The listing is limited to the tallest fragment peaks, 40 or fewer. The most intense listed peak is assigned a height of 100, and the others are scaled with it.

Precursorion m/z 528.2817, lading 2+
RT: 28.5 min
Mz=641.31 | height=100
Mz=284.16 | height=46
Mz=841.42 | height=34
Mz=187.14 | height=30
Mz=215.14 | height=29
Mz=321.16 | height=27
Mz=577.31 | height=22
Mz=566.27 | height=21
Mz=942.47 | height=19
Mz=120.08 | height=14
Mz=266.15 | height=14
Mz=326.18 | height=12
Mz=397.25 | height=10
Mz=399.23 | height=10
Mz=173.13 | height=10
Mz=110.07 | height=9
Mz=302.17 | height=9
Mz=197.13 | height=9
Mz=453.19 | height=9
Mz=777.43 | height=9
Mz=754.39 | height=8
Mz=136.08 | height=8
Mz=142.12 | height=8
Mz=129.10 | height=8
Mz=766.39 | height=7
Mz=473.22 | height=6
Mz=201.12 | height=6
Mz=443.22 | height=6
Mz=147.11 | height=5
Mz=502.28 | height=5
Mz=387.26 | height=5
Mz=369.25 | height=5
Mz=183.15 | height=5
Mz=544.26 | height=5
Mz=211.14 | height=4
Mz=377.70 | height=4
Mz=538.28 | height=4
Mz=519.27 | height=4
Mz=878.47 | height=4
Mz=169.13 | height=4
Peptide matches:
1) ITSLPAM[Oxidation]HLG | confident
Modified residues: oxidation on M7 | Calculated mass: 1054.5481 Da | Cleavages seen: 7 of 9 | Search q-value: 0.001 | Neutral mass: 1054.549 Da | Specificity: one end was not made by the enzyme
Ions assigned: 326.18 (y3), 473.22 (y4), 544.26 (y5), 641.31 (y6), 321.16 (y6^2), 754.39 (y7), 377.70 (y7^2), 841.42 (y8), 942.47 (y9), 215.14 (b2), 302.17 (b3), 577.31 (y6-CH4SO), 777.43 (y8-CH4SO), 878.47 (y9-CH4SO), 197.13 (b2-H2O), 284.16 (b3-H2O), 397.25 (b4-H2O), 187.14 (a2), 173.13 (int(SL-CO)), 183.15 (int(LP-CO)), 201.12 (int(SL)), 211.14 (int(LP)), 453.19 (int(PAM[Oxidation]H)), 566.27 (int(PAM[Oxidation]HL)), 110.07 (immonium H)

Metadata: Recorded for this sample: run type: standard; material: synthetic tryptic peptide pool. For these measurements the instrument was Orbitrap Fusion ETD and fragmentation was done by HCD. Source: synthetic peptides.